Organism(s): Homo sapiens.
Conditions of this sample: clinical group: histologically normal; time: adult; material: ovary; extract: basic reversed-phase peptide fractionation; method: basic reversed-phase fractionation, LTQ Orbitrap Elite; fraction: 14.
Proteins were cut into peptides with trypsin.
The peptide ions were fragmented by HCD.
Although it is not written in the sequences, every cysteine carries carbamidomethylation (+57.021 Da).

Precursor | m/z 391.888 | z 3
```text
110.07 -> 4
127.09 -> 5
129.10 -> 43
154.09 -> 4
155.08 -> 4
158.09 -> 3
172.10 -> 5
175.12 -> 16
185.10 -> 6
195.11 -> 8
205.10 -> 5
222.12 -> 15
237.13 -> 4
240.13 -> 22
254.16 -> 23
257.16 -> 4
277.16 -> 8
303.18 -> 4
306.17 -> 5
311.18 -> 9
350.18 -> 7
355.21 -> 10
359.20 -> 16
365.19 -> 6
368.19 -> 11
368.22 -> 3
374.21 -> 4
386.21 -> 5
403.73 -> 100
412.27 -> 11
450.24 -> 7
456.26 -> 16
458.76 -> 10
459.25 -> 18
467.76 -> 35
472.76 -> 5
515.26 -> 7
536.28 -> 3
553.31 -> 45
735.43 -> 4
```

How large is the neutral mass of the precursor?
Applying (m/z − 1.00728) × 3 yields 1172.642 Da.

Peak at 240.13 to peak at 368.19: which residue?
They sit 128.06 apart, and that matches glutamine (Q) (residue mass 128.06).

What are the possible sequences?
[Gln->pyro-Glu]-QKQPRPPPSR
Confidence: 0.99

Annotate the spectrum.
{"y1-NH3": 158.09, "y1": 175.12, "int. PP": 195.11, "b2-H2O": 222.12, "b2": 240.13, "int. PR": 254.16, "int. KQ": 257.16, "y5++": 277.16, "b5++": 311.18, "b3-H2O": 350.18, "y6++": 355.21, "y3": 359.20, "b3": 368.19, "prec-NH3+++": 386.21, "y7++": 403.73, "y4": 456.26, "y8-H2O++": 458.76, "y8-NH3++": 459.25, "y8++": 467.76, "y5-NH3": 536.28, "y5": 553.31}

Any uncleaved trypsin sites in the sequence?
It contains 1, located after K2.

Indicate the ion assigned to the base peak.
The peak at m/z 403.73 belongs to y7++, i.e. the last 7 residues (PRPPPSR), charge 2+.

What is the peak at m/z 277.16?
m/z 277.16 is y5++: the last 5 residues (PPPSR), charge 2+.